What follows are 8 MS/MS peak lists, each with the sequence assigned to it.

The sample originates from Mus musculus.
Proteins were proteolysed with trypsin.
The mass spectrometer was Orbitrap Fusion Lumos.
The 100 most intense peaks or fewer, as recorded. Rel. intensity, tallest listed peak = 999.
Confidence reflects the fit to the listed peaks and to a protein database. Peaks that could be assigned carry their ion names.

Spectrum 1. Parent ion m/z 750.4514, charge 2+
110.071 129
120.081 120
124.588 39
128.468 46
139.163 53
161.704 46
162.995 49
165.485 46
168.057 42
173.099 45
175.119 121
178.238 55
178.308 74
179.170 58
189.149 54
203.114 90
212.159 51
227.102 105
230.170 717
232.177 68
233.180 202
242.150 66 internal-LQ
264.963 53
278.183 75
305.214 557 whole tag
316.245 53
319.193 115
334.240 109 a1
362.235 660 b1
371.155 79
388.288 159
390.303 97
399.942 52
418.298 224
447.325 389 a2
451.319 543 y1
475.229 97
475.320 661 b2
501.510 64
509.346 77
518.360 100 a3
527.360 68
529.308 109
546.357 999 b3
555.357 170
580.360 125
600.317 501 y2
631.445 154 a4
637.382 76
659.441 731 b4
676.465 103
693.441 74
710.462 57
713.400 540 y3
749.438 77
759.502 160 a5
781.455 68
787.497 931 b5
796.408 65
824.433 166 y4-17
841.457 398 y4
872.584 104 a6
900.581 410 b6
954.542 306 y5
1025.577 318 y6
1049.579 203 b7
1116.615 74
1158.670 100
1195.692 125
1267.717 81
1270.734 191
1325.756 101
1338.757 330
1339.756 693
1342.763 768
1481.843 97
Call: [+304.2071]-GIALQLC[+45.9877]K[+304.2071]
Chance of being right: 0.90

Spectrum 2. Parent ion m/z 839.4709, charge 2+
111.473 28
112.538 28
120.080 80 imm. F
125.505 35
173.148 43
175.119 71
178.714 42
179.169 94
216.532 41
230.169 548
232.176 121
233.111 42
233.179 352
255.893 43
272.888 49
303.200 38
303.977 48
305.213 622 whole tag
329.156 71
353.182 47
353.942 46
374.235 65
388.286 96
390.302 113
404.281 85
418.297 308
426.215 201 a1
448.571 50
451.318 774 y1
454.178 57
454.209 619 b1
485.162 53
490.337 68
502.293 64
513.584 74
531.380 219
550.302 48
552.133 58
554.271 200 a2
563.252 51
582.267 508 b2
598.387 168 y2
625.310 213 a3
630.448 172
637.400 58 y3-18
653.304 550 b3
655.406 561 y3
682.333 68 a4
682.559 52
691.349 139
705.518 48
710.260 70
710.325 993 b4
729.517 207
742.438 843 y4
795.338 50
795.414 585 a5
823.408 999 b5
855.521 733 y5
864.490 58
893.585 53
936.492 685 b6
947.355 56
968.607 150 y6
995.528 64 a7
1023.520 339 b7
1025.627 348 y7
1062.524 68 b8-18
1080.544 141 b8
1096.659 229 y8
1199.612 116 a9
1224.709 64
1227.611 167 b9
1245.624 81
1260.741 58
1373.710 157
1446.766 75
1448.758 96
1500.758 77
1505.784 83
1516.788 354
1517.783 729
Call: [+304.2071]-C[+45.9877]QAGILSGFK[+304.2071]
Chance of being right: 0.90

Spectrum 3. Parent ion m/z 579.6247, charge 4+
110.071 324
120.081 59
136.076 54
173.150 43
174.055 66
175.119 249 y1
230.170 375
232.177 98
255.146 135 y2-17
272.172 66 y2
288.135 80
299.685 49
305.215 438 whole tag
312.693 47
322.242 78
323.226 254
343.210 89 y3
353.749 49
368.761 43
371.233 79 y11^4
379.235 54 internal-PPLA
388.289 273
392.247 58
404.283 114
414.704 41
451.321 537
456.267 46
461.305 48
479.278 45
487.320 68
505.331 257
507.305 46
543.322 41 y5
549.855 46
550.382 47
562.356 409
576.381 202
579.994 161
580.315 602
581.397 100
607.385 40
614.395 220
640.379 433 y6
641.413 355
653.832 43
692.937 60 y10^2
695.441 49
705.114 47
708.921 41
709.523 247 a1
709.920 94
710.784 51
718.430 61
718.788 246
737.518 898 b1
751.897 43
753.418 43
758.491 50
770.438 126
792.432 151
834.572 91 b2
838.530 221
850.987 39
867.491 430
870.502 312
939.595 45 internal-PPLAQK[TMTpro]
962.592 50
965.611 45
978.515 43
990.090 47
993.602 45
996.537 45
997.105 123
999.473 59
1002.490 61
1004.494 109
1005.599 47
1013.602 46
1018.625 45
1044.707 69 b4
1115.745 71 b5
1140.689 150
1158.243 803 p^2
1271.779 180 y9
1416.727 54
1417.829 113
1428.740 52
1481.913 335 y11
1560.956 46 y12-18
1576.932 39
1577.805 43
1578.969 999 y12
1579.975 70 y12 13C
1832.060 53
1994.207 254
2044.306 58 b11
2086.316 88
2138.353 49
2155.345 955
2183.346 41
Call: [TMTpro]-K[TMTpro]PPLAQK[TMTpro]PSIAPR
Chance of being right: 0.99
Bonds covered: 10 of 12

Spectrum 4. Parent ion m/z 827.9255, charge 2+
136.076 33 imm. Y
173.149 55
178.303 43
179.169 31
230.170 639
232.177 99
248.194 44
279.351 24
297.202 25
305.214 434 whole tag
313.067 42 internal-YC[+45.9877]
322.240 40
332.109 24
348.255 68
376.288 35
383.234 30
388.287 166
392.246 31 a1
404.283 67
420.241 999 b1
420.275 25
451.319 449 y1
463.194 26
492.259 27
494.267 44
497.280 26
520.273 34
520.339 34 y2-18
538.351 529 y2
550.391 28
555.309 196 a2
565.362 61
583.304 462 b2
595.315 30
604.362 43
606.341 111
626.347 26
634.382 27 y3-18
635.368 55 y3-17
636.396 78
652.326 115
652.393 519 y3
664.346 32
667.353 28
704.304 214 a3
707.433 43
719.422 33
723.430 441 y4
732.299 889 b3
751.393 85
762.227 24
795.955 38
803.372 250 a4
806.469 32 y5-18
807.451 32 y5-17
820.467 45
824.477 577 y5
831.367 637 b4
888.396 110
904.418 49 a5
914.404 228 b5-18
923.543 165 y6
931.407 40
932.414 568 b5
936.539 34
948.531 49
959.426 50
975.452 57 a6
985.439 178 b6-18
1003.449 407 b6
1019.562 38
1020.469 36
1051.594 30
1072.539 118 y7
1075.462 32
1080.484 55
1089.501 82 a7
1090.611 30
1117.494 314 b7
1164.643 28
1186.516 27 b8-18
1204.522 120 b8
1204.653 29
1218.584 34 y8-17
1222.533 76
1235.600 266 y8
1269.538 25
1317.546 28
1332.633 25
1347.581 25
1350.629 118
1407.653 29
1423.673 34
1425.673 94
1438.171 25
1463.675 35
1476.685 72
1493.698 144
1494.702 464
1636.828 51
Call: [+304.2071]-DYC[+45.9877]VTANSK[+304.2071]
Chance of being right: 0.90

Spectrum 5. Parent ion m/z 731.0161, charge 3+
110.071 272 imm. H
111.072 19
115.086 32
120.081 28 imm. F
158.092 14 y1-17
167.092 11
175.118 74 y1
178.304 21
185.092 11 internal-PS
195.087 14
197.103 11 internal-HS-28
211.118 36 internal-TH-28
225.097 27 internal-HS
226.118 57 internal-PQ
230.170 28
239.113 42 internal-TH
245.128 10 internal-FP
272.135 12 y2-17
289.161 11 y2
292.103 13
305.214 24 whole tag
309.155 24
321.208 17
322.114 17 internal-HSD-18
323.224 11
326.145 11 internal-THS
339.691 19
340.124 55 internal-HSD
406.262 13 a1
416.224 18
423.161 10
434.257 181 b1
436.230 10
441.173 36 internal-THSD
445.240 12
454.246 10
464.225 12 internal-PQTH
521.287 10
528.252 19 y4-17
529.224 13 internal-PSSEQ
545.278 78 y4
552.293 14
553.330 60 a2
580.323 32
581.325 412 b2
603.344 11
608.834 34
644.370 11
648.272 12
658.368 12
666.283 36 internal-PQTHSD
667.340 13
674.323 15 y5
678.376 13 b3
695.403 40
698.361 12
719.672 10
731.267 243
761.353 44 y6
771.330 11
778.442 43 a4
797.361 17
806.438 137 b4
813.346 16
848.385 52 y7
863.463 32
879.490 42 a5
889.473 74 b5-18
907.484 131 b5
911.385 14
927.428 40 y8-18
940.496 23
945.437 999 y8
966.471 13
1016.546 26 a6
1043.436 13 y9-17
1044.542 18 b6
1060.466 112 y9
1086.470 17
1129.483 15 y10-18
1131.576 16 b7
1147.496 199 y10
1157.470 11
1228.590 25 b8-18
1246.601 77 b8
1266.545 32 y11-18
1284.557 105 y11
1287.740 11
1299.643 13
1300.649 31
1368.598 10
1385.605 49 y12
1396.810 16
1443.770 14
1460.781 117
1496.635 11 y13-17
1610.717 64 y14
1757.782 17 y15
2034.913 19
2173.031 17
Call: [TMTpro]-EFPQTHSDPSSEQQNR
Chance of being right: 0.99
Bonds covered: 14 of 15

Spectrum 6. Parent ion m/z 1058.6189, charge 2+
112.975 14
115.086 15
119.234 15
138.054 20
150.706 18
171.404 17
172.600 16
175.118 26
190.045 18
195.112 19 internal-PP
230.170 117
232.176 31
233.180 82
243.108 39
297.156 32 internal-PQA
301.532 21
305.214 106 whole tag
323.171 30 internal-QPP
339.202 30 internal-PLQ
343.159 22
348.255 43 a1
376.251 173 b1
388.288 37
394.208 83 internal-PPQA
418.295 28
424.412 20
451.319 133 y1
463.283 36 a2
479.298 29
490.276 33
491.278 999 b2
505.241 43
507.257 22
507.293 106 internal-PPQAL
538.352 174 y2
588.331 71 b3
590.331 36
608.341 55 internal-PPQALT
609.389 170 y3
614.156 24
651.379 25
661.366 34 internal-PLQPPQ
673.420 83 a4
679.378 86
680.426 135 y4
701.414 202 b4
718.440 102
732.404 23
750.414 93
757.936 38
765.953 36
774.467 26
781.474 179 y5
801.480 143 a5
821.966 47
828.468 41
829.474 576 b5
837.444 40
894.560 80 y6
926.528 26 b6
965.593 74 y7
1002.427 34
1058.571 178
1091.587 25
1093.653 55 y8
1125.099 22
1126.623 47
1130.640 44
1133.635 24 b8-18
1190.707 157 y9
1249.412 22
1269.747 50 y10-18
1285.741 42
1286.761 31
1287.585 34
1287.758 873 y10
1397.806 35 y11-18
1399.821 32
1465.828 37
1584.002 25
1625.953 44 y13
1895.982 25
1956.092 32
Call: [TMTpro]-ADPLQPPQALTAASK[TMTpro]
Chance of being right: 0.99
Bonds covered: 14 of 14

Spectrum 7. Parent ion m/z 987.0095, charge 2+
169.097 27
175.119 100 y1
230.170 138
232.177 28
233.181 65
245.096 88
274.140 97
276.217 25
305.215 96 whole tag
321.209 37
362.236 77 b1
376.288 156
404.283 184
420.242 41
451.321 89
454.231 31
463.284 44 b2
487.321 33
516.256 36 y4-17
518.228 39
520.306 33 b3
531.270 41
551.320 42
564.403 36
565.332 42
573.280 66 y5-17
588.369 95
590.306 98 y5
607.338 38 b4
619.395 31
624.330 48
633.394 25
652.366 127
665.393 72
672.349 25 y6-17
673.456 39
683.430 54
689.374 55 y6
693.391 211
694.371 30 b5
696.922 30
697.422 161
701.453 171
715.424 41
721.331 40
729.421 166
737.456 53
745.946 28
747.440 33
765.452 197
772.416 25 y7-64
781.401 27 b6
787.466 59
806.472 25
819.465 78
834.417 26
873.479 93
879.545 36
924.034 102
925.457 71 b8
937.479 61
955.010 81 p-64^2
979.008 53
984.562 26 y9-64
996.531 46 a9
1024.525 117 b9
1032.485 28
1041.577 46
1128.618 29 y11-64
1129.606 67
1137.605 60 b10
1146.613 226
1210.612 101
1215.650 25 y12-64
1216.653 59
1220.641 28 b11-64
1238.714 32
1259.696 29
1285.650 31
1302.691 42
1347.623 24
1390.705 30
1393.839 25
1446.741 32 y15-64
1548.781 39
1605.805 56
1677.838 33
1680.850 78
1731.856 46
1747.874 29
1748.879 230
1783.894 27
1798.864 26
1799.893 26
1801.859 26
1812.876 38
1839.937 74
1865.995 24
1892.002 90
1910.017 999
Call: [TMTpro]-GTGSSSSGVLM[Oxidation]VGPNFR
Chance of being right: 0.90
Bonds covered: 12 of 16

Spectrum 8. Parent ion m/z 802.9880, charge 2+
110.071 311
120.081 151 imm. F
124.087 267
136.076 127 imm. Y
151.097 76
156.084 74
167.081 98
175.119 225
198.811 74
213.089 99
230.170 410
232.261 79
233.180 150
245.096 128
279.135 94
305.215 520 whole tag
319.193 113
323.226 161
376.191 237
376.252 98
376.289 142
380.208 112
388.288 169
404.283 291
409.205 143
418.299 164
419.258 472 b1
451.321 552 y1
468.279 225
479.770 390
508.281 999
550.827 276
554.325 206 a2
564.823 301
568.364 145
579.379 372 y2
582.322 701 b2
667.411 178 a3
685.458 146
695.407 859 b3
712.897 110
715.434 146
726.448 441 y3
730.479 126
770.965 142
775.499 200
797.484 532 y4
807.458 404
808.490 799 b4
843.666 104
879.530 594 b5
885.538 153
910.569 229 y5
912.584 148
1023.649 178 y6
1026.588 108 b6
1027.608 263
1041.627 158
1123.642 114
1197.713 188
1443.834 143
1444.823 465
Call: [TMTpro]-NYLLAFQK[TMTpro]
Chance of being right: 0.99
Bonds covered: 7 of 7